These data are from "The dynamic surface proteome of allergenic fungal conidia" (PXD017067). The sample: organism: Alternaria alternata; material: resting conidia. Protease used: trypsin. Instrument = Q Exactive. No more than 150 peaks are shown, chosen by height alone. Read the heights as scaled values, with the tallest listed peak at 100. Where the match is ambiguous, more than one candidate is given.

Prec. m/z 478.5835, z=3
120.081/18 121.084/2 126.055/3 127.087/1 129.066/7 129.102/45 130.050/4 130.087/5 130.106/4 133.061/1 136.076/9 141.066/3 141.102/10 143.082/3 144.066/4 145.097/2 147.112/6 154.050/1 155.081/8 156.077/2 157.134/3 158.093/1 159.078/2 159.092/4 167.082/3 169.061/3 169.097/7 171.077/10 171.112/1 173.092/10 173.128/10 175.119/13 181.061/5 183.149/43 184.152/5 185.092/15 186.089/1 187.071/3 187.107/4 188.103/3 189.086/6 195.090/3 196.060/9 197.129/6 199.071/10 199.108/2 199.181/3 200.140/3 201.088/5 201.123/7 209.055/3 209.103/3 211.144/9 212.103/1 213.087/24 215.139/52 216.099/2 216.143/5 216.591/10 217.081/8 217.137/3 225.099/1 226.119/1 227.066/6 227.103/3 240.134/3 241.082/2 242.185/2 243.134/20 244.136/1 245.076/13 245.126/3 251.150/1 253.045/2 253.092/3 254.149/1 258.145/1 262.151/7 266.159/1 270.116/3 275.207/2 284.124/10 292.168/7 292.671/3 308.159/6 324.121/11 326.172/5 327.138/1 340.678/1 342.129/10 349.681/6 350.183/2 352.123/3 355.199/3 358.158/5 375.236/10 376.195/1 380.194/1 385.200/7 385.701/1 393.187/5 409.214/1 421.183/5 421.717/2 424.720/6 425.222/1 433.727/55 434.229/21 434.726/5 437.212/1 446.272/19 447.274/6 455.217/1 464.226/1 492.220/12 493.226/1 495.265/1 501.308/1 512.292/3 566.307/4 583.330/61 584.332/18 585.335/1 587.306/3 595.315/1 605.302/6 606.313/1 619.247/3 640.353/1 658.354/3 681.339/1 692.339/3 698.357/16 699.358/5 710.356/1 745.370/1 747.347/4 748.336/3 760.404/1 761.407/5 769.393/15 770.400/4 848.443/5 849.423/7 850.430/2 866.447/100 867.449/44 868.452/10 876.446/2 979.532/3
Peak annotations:
* 141.10 = int PA-CO
* 158.09 = y1-NH3
* 159.08 = int AD-CO
* 169.10 = int PA
* 173.13 = int IS-CO
* 175.12 = y1
* 183.15 = int PI-CO
* 184.15 = int PI-CO isotope
* 185.09 = int DP-CO
* 187.07 = int AD
* 201.12 = int IS
* 209.10 = int HA
* 211.14 = int PI
* 213.09 = int DP
* 215.14 = a2
* 216.14 = a2 isotope
* 217.08 = int ED-CO
* 225.10 = int DH-CO
* 227.07 = int ED-H2O
* 243.13 = b2
* 244.14 = b2 isotope
* 245.08 = int ED
* 245.13 = y2-NH3
* 253.09 = int DH
* 262.15 = y2
* 284.12 = int PAD
* 292.17 = y5++
* 292.67 = y5++ isotope
* 324.12 = int EDP-H2O
* 326.17 = int DPI
* 340.68 = y6-H2O++
* 342.13 = int EDP
* 349.68 = y6++
* 350.18 = y6++ isotope
* 358.16 = b3
* 375.24 = y3
* 376.20 = y7-H2O++
* 385.20 = y7++
* 385.70 = y7++ isotope
* 421.18 = int PADH
* 424.72 = y8-H2O++
* 425.22 = y8-H2O++ isotope
* 433.73 = y8++
* 434.23 = y8++ isotope
* 437.21 = int DHAI
* 446.27 = y4
* 447.27 = y4 isotope
* 455.22 = b4
* 492.22 = int PADHA
* 493.23 = int PADHA isotope
* 566.31 = y5-NH3
* 583.33 = y5
* 584.33 = y5 isotope
* 585.34 = y5 2nd isotope
* 587.31 = y11-H2O++
* 605.30 = int PADHAI
* 698.36 = y6
* 699.36 = y6 isotope
* 769.39 = y7
* 770.40 = y7 isotope
* 848.44 = y8-H2O
* 849.42 = y8-NH3
* 850.43 = y8-NH3 isotope
* 866.45 = y8
* 867.45 = y8 isotope
* 868.45 = y8 2nd isotope
* 979.53 = y9
Ranked matches:
1. IEDPIPADHAISR, 99%
Molecular formula: C62H100N18O21
Precursor error: -1.7 ppm
Cleavages seen: 11 of 12
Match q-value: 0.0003
Stretches of unproven order: I1-E2